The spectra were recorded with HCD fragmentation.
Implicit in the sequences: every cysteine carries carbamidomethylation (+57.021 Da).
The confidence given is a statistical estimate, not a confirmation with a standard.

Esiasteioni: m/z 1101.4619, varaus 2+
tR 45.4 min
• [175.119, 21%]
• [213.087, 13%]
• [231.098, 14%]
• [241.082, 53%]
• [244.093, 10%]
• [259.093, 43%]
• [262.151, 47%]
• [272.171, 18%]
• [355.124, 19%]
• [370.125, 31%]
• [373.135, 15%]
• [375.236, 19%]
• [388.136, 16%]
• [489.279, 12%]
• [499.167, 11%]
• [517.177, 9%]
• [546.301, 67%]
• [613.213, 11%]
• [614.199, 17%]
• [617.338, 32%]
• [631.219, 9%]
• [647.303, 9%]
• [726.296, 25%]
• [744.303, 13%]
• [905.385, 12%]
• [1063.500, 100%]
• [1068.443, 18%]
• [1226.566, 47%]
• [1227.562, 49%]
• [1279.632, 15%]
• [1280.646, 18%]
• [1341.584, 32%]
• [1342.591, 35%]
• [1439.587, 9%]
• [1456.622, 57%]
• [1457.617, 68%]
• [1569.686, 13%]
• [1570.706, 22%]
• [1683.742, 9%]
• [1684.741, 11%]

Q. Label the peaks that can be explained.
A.
175.119: y1
262.151: y2
375.236: y3
489.279: y4
546.301: y5
617.338: y6
259.093: b2
388.136: b3
517.177: b4
631.219: b5
744.303: b6
241.082: b2-H2O
370.125: b3-H2O
499.167: b4-H2O
613.213: b5-H2O
614.199: b5-NH3
726.296: b6-H2O
231.098: a2
244.093: int(EN)
355.124: int(EEN-H2O)
373.135: int(EEN)

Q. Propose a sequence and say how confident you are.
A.
  EEEENLDDYDWFAGNISR - 0.90

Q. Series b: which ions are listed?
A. b2, b3, b4, b5 and b6.

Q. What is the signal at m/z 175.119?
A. The ion y1 accounts for m/z 175.119: the last residue (R), charge 1+.

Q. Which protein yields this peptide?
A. Cytoplasmic tyrosine-protein kinase BMX (BMX, P51813), residues 286 to 303.

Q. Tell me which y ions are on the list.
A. y1, y2, y3, y4, y5 and y6.